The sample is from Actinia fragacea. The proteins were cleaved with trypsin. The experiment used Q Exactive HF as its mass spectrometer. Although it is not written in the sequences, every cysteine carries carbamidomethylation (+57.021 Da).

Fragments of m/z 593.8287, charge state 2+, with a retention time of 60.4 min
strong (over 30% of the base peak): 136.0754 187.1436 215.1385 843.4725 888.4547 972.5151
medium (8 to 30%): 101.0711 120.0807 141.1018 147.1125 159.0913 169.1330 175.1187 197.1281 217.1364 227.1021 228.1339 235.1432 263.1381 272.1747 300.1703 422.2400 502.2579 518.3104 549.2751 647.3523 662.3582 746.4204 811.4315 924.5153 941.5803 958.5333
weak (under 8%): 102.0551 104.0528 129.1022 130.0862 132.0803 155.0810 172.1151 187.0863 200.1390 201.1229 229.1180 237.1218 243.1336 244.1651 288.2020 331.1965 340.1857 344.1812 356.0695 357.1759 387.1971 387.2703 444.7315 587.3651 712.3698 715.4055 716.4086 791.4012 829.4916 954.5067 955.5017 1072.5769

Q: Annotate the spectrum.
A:
mz,ion
102.0551,immonium E
104.0528,immonium M
175.1187,y1
187.1436,a2
197.1281,b2-H2O
201.1229,int(VE-CO)
215.1385,b2
227.1021,int(EP)
229.1180,int(VE)
243.1336,int(LE)
288.2020,y2
340.1857,int(LEP)
344.1812,b3
387.2703,y3
422.2400,y7^2+
518.3104,y4
647.3523,y5
746.4204,y6
843.4725,y7
954.5067,y8-H2O
955.5017,y8-H2O isotope
972.5151,y8

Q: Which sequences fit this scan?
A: TLEPVEMVLR
Match confidence: very strong
Lower-ranked matches: none

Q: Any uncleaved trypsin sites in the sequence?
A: There are none.